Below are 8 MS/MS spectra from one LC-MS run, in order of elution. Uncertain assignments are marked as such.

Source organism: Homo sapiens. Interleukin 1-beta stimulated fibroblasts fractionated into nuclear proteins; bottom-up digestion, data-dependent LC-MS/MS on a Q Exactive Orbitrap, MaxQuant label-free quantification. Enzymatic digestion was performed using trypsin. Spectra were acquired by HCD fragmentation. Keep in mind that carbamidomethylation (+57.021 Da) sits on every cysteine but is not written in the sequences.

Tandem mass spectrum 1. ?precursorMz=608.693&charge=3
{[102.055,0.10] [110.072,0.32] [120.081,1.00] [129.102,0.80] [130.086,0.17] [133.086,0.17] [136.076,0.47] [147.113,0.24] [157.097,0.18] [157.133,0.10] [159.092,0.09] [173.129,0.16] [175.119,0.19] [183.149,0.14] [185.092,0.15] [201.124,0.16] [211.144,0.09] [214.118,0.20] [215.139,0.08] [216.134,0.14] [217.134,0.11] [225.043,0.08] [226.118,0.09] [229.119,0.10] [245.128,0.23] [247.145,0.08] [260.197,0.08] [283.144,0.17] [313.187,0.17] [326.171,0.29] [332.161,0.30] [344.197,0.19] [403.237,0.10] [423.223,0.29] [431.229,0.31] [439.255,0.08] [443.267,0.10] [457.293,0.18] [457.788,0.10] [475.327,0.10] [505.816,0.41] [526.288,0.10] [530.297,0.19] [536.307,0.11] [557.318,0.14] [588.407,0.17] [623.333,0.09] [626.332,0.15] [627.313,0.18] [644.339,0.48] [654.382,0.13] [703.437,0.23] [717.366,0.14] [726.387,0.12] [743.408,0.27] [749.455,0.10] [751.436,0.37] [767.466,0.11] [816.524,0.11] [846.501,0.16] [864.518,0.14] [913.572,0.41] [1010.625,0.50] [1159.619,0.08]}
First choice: SPFVVNVAPPLDLSKIK (prob. 99%)
Annotation:
ion	m/z
imm(F)	120.081
y1-H2O	129.102
y1-NH3	130.086
y1	147.113
a2	157.097
int LS-CO	173.129
int PL-CO	183.149
b2	185.092
int LS	201.124
int PL	211.144
int VN	214.118
int SK	216.134
int PF-CO	217.134
int LD	229.119
int PF	245.128
int FV	247.145
y2	260.197
int VVN	313.187
int PLD	326.171
b3	332.161
int PFV	344.197
a4	403.237
int PPLD	423.223
b4	431.229
int PLDL	439.255
int PFVV	443.267
y8^2	457.293
y4	475.327
y9^2	505.816
int PLDLS	526.288
b5	530.297
int PPLDL	536.307
y5	588.407
b6-H2O	626.332
b6-NH3	627.313
b6	644.339
int PLDLSK	654.382
y6	703.437
b7-NH3	726.387
b7	743.408
y7	816.524
y8	913.572
y9	1010.625

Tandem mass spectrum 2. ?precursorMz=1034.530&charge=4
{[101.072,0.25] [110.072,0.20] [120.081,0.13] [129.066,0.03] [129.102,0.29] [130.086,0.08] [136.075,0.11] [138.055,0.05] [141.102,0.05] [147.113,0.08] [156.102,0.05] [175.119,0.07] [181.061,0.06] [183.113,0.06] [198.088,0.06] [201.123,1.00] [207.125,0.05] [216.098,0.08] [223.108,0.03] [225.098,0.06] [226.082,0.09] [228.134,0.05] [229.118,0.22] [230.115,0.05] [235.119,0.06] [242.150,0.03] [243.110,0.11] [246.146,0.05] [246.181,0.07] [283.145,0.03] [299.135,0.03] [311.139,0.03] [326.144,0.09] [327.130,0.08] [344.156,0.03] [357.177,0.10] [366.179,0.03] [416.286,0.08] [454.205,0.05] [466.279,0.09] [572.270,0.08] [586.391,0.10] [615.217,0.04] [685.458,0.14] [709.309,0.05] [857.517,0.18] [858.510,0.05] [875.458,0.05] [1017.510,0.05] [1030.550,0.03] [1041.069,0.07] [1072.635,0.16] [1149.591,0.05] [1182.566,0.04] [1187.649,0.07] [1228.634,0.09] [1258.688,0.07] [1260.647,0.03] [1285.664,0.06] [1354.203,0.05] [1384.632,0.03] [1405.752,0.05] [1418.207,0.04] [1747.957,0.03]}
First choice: DIQNTQCLLNVEHLSAGCPHVTLQFADSKGDVGLGLVK with an M+1 precursor (prob. 85%)
Annotation:
ion	m/z
imm(Q)	101.072
imm(H)	110.072
imm(F)	120.081
int AG	129.066
y1-H2O	129.102
y1-NH3	130.086
y1	147.113
int NT-H2O	198.088
a2	201.123
int PH-CO	207.125
int NT	216.098
int LN	228.134
b2	229.118
int TQ	230.115
int PH	235.119
int IQ	242.150
int QN	243.110
y2	246.181
int QNT-H2O	326.144
int QNT	344.156
b3	357.177
int VEH	366.179
y4	416.286
b5	572.270
y6	586.391
y7	685.458
y9	857.517
y20^2	1041.069
y11	1072.635
y22^2	1149.591
b10-H2O	1182.566
y12	1187.649
y24^2	1228.634
y13	1258.688
y14	1405.752
y27^2	1418.207
y17	1747.957

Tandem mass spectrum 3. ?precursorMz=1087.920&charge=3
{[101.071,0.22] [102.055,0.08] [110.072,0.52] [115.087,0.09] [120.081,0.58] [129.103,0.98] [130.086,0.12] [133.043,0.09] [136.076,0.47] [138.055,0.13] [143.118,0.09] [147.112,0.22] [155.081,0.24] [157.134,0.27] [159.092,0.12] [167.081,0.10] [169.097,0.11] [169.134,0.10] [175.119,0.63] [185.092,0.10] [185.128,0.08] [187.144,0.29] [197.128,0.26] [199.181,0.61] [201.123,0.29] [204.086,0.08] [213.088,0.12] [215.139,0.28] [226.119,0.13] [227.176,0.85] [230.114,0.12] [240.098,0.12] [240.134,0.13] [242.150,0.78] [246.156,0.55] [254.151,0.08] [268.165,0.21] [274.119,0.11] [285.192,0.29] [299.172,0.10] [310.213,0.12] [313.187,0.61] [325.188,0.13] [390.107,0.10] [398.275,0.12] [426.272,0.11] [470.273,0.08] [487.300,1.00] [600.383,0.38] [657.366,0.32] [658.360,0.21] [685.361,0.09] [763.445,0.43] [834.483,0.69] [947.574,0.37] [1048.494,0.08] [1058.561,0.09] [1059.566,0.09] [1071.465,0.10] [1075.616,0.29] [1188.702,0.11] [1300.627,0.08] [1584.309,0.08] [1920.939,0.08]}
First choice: ILITQEKPSAEFITLNDCLQLAYLPSKR (prob. 90%)
Annotation:
ion	m/z
imm(Q)	101.071
imm(E)	102.055
imm(F)	120.081
imm(C(cam))	133.043
imm(Y)	136.076
y1	175.119
a2	199.181
b2	227.176
int KPS	313.187
int NDC	390.107
int LQLA	426.272
y4-NH3	470.273
y4	487.300
y5	600.383
y6	763.445
y7	834.483
y8	947.574
y9	1075.616
y10	1188.702

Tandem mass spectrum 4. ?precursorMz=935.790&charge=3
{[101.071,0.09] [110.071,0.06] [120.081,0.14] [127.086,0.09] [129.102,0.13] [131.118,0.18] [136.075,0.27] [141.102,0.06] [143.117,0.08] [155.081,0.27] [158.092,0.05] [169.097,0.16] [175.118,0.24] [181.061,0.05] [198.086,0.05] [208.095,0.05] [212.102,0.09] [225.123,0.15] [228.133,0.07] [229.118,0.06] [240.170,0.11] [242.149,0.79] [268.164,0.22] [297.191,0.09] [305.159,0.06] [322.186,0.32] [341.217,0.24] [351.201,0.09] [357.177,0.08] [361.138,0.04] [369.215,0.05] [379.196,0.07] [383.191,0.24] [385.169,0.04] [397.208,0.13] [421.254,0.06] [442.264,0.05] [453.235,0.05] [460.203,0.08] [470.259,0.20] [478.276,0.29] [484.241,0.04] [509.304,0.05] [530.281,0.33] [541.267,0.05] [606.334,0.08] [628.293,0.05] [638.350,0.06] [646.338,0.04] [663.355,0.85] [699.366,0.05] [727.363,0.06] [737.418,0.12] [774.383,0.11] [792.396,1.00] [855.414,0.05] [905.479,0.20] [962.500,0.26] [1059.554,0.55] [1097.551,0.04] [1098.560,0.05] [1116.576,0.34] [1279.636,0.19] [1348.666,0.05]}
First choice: [Acetyl]-LQVEPAVDTSGVQCYGPGIEGQGVFR (prob. 90%)
Annotation:
ion	m/z
imm(Q)	101.071
imm(F)	120.081
int GP-CO	127.086
imm(Y)	136.075
int PA-CO	141.102
int GP	155.081
y1-NH3	158.092
int PA	169.097
y1	175.118
int GPG	212.102
int QV	228.133
int VE	229.118
int PAV	268.164
y2-NH3	305.159
y2	322.186
int QVE	357.177
int PAVD	383.191
int VEPA	397.208
y3	421.254
y4	478.276
int PAVDT	484.241
y10^2	530.281
y5	606.334
y6	663.355
y7-H2O	774.383
y7	792.396
y8	905.479
y9	962.500
y10	1059.554
y11-H2O	1098.560
y11	1116.576
y12	1279.636
b13-H2O	1348.666

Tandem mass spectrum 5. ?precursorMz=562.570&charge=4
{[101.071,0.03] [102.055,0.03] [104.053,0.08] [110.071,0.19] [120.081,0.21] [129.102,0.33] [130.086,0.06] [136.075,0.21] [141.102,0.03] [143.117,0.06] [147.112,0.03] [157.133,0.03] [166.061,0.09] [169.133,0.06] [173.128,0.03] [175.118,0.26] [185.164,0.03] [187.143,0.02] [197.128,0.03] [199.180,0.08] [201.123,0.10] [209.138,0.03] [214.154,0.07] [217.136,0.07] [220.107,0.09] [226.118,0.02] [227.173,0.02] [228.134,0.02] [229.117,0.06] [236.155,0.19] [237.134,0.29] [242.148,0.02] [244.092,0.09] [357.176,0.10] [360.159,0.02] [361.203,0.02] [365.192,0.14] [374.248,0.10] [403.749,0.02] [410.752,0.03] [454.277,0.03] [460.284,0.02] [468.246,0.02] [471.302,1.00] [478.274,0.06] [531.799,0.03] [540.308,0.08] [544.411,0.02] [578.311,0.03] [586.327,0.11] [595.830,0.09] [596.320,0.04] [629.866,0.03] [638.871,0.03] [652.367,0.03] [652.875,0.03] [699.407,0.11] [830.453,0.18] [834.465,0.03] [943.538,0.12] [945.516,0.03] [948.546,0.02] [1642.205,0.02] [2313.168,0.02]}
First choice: VHQLKDLLDQILMLDPAKR with an M+1 precursor (prob. 70%); alternatively VHQLKDLLDQ[Deamidated]ILMLDPAKR (prob. 20%)
The extra dalton could be deamidation or an isotope peak.
Annotation, taking the likeliest candidate:
ion	m/z
imm(Q)	101.071
imm(M)	104.053
imm(H)	110.071
y1	175.118
int LL-CO	199.180
int DL-CO	201.123
a2	209.138
int QL-CO	214.154
int LL	227.173
int DL	229.117
y4^2	236.155
b2	237.134
int QL	242.148
int DQ	244.092
int LDQ	357.176
int MLD	360.159
b6^2	361.203
b3	365.192
y3	374.248
y4-NH3	454.277
y4	471.302
b4	478.274
b9^2	531.799
y5	586.327
b10^2	595.830
b11^2	652.367
y6	699.407
y7	830.453
y8	943.538

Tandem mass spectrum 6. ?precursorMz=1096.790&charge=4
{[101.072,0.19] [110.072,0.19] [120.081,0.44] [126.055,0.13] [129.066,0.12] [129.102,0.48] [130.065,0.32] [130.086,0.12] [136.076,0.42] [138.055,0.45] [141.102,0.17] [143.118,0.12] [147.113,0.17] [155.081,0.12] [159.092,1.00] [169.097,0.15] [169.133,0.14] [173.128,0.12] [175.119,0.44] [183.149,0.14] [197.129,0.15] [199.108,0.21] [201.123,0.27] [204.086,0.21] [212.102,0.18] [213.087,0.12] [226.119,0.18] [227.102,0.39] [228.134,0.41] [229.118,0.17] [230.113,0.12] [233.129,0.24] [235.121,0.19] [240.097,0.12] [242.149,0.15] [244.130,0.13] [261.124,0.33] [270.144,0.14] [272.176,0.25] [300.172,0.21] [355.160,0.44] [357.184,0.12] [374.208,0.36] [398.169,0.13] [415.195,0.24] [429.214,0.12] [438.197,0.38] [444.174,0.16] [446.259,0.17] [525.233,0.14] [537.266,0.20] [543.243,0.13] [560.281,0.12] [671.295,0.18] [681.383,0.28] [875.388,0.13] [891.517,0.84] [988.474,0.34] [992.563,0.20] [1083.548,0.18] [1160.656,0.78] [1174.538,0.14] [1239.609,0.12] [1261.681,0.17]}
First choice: VQADEQFGIWLDSSSPEQTVPYLWSEETPATPIGQAIHR with an M+1 precursor (prob. 90%)
Annotation:
ion	m/z
imm(Q)	101.072
imm(H)	110.072
imm(F)	120.081
imm(Y)	136.076
int PA-CO	141.102
imm(W)	159.092
int PA	169.097
int VP-CO	169.133
int TV-CO	173.128
y1	175.119
int VP	197.129
int TP	199.108
int TV	201.123
int QT-H2O	212.102
int PE	227.102
b2	228.134
int LD	229.118
int QT	230.113
int PY-CO	233.129
int PY	261.124
int TPA	270.144
int IW-CO	272.176
int IW	300.172
int PEQ	355.160
int PYL	374.208
int WLD	415.195
int QADE	444.174
y8^2	446.259
b5-H2O	525.233
b5	543.243
b6	671.295
y6	681.383
b8	875.388
y8	891.517
b9	988.474
y9	992.563
y19^2	1083.548
y11	1160.656
b10	1174.538
y12	1261.681

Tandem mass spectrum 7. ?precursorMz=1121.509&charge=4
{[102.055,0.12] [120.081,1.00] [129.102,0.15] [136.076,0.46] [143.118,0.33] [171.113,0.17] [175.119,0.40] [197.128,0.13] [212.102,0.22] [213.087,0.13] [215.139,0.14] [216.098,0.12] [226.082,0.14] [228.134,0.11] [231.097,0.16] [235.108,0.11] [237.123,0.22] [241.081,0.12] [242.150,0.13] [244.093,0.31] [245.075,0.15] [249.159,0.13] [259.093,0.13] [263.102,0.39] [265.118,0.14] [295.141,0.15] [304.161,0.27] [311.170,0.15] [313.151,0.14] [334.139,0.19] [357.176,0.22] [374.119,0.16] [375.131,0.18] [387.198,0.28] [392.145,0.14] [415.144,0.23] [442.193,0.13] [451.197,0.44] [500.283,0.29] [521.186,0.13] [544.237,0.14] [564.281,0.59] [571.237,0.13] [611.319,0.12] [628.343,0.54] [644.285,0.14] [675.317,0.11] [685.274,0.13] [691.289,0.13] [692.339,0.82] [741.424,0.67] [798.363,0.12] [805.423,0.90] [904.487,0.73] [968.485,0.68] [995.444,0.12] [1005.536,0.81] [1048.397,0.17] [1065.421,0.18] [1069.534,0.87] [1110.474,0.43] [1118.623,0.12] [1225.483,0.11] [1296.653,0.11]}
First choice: GLFDEEMNEILTDPSDDTKGFFDPNTEENLTYLQLM[Oxidation]ER (prob. 90%)
Annotation:
ion	m/z
imm(E)	102.055
imm(F)	120.081
imm(Y)	136.076
a2	143.118
b2	171.113
y1	175.119
int LT-H2O	197.128
int PN	212.102
int DP	213.087
int LT	215.139
int NT	216.098
int NE-H2O	226.082
int NL	228.134
int TE	231.097
int FD-CO	235.108
int TY-CO	237.123
int EE-H2O	241.081
int LQ	242.150
int NE	244.093
int DE	245.075
int EE	259.093
int FD	263.102
int TY	265.118
int PNT-H2O	295.141
y2	304.161
int PNT	313.151
int NEI	357.176
int DEE	374.119
int EMN	375.131
y3-CH4SO	387.198
int FDE	392.145
int DPSD	415.144
int PNTE	442.193
y3	451.197
y4-CH4SO	500.283
int FDEE	521.186
b5-H2O	544.237
y4	564.281
int PNTEE	571.237
y5-CH4SO	628.343
int PSDDTK	644.285
y5-NH3	675.317
int PNTEEN	685.274
b6	691.289
y5	692.339
y6-CH4SO	741.424
y6	805.423
y7-CH4SO	904.487
y7	968.485
y8-CH4SO	1005.536
b9-NH3	1048.397
b9	1065.421
y8	1069.534
y9-CH4SO	1118.623
y10	1296.653

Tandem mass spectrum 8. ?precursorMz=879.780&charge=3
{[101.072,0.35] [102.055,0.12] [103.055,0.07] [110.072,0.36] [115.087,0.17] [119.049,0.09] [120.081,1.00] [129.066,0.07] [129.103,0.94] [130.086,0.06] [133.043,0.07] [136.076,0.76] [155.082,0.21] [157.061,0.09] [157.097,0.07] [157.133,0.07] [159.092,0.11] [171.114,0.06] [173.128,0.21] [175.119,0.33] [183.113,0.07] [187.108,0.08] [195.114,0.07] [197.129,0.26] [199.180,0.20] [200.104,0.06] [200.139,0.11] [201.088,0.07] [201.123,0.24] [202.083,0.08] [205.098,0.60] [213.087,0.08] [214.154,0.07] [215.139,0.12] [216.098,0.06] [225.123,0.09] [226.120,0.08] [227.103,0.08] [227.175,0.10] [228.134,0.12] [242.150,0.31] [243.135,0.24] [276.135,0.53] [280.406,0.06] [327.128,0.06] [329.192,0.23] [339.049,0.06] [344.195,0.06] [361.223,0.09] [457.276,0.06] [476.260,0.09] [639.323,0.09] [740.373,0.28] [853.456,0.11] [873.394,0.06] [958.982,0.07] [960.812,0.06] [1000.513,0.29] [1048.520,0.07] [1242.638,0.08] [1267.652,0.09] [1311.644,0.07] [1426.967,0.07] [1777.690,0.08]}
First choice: FGALLSDQGFDLMNKFLTYFPGR (prob. 90%)
Annotation:
ion	m/z
imm(Q)	101.072
imm(F)	120.081
int GA	129.066
imm(Y)	136.076
int PG	155.082
int LS-CO	173.128
y1	175.119
int LS-H2O	183.113
int LT-H2O	197.129
int LL-CO	199.180
int LS	201.123
b2	205.098
int LT	215.139
int LL	227.175
int GAL	242.150
b3	276.135
y3	329.192
y4	476.260
y5	639.323
y6	740.373
y7	853.456
y16-NH3^2	958.982
y8	1000.513
y10	1242.638